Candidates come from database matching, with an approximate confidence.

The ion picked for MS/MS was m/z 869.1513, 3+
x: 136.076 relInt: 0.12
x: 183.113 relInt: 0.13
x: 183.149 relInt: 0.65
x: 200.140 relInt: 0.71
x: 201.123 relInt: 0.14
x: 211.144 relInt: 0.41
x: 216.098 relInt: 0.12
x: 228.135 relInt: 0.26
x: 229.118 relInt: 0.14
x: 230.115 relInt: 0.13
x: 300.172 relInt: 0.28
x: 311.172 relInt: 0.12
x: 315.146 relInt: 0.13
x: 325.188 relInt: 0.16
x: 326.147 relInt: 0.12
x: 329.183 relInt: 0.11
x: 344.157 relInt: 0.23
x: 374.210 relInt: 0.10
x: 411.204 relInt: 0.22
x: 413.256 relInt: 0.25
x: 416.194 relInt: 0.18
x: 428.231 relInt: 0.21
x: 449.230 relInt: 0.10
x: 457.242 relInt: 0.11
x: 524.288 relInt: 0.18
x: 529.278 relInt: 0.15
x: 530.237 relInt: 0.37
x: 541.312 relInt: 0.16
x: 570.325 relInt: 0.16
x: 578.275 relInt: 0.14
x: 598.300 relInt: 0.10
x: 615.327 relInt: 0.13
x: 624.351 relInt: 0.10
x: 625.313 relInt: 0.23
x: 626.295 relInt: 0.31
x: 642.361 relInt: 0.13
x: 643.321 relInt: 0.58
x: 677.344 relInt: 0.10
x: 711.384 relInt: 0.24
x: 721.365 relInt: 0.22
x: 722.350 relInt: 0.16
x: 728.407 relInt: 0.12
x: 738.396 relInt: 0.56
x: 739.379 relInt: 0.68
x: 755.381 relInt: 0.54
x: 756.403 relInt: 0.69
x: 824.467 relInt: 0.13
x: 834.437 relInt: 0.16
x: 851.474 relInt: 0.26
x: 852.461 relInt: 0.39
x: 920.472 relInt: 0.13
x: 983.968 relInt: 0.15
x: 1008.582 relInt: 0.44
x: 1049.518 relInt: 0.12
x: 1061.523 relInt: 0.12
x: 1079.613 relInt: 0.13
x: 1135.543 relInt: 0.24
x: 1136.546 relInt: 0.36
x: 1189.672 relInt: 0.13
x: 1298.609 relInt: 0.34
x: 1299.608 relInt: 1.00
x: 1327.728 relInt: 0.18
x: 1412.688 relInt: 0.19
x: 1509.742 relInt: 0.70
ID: VETGILR[+10.0083]PGM[+15.9949]VVTFAPVNITTEVK[+8.0142]
Confidence: 0.50
Other possibilities: none
Interpreted peaks:
x: 136.076 relInt: 0.12 annotation: ?
x: 183.113 relInt: 0.13 annotation: ?
x: 183.149 relInt: 0.65 annotation: ?
x: 200.140 relInt: 0.71 annotation: ?
x: 201.123 relInt: 0.14 annotation: a2
x: 211.144 relInt: 0.41 annotation: ?
x: 216.098 relInt: 0.12 annotation: ?
x: 228.135 relInt: 0.26 annotation: ?
x: 229.118 relInt: 0.14 annotation: b2
x: 230.115 relInt: 0.13 annotation: ?
x: 300.172 relInt: 0.28 annotation: ?
x: 311.172 relInt: 0.12 annotation: ?
x: 315.146 relInt: 0.13 annotation: ?
x: 325.188 relInt: 0.16 annotation: ?
x: 326.147 relInt: 0.12 annotation: ?
x: 329.183 relInt: 0.11 annotation: ?
x: 344.157 relInt: 0.23 annotation: ?
x: 374.210 relInt: 0.10 annotation: ?
x: 411.204 relInt: 0.22 annotation: ?
x: 413.256 relInt: 0.25 annotation: ?
x: 416.194 relInt: 0.18 annotation: ?
x: 428.231 relInt: 0.21 annotation: ?
x: 449.230 relInt: 0.10 annotation: ?
x: 457.242 relInt: 0.11 annotation: ?
x: 524.288 relInt: 0.18 annotation: ?
x: 529.278 relInt: 0.15 annotation: ?
x: 530.237 relInt: 0.37 annotation: ?
x: 541.312 relInt: 0.16 annotation: ?
x: 570.325 relInt: 0.16 annotation: ?
x: 578.275 relInt: 0.14 annotation: ?
x: 598.300 relInt: 0.10 annotation: ?
x: 615.327 relInt: 0.13 annotation: ?
x: 624.351 relInt: 0.10 annotation: ?
x: 625.313 relInt: 0.23 annotation: ?
x: 626.295 relInt: 0.31 annotation: ?
x: 642.361 relInt: 0.13 annotation: ?
x: 643.321 relInt: 0.58 annotation: ?
x: 677.344 relInt: 0.10 annotation: ?
x: 711.384 relInt: 0.24 annotation: ?
x: 721.365 relInt: 0.22 annotation: ?
x: 722.350 relInt: 0.16 annotation: ?
x: 728.407 relInt: 0.12 annotation: ?
x: 738.396 relInt: 0.56 annotation: ?
x: 739.379 relInt: 0.68 annotation: ?
x: 755.381 relInt: 0.54 annotation: ?
x: 756.403 relInt: 0.69 annotation: ?
x: 824.467 relInt: 0.13 annotation: ?
x: 834.437 relInt: 0.16 annotation: ?
x: 851.474 relInt: 0.26 annotation: ?
x: 852.461 relInt: 0.39 annotation: ?
x: 920.472 relInt: 0.13 annotation: ?
x: 983.968 relInt: 0.15 annotation: ?
x: 1008.582 relInt: 0.44 annotation: y9
x: 1049.518 relInt: 0.12 annotation: ?
x: 1061.523 relInt: 0.12 annotation: ?
x: 1079.613 relInt: 0.13 annotation: y10
x: 1135.543 relInt: 0.24 annotation: ?
x: 1136.546 relInt: 0.36 annotation: ?
x: 1189.672 relInt: 0.13 annotation: ?
x: 1298.609 relInt: 0.34 annotation: ?
x: 1299.608 relInt: 1.00 annotation: ?
x: 1327.728 relInt: 0.18 annotation: y12
x: 1412.688 relInt: 0.19 annotation: ?
x: 1509.742 relInt: 0.70 annotation: ?

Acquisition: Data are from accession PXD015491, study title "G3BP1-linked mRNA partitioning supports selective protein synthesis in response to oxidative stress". The biological source of the sample is Homo sapiens. The sample: strain: PC-3; material: cells; extract: streptavidin pull-down of APEX-biotinylated proteins; silac mix: light empty-vector APEX control and heavy APEX-G3BP1. Digest: trypsin. For these measurements the instrument was Orbitrap Fusion Lumos and fragmentation was done by HCD.